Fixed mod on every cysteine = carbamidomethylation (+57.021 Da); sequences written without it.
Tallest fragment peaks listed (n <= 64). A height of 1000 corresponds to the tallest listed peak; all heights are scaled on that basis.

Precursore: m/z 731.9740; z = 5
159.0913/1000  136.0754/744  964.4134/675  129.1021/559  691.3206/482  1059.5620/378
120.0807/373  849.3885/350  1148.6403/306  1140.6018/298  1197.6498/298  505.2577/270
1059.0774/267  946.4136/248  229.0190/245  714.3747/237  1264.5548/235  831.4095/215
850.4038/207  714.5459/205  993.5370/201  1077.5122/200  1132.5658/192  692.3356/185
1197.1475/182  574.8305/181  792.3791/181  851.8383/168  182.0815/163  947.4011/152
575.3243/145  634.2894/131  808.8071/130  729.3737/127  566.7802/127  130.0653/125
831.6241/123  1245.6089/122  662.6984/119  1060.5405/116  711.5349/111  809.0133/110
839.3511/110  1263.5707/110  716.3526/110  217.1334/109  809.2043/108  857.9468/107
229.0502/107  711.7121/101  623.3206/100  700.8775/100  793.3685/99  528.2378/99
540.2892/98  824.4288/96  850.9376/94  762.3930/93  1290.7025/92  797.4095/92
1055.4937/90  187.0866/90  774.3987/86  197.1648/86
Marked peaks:
505.2577 y4
634.2894 y5 +E
691.3206 y6 +G
792.3791 y7 +T
849.3885 y8 +G
964.4134 y9 +D
1077.5122 y10 +I
1263.5707 y11 +W
1148.6403 b10
574.8305 b10^2+
993.5370 b18^2+
662.6984 b18^3+
1059.0774 b19^2+ +M
1140.6018 b20^2+ +Y
1197.1475 b21^2+ +I
946.4136 y9-H2O
947.4011 y9-NH3
1245.6089 y22-H2O^2+
136.0754 Imm-Y
159.0913 Imm-W
1197.6498 b21^2+ iso1
Sequences that fit:
1. KGIKQVYMSLPQGEKVQAMYIWIDGTGEGLRC | 90%
Modified residues: only the fixed ones; Formula: C162H259N43O47S3; Theoretical neutral mass: 3654.8361 Da; Observed mass: 3654.834 Da

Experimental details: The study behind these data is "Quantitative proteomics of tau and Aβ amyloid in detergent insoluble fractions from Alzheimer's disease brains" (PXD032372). Derived from Homo sapiens. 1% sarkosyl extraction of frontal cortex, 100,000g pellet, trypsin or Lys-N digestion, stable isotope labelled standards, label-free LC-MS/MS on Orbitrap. Sample conditions: material: frontal cortex; clinical group: Alzheimer's disease. Protease: Lys-N. Instrument: Orbitrap Eclipse; fragmentation: HCD.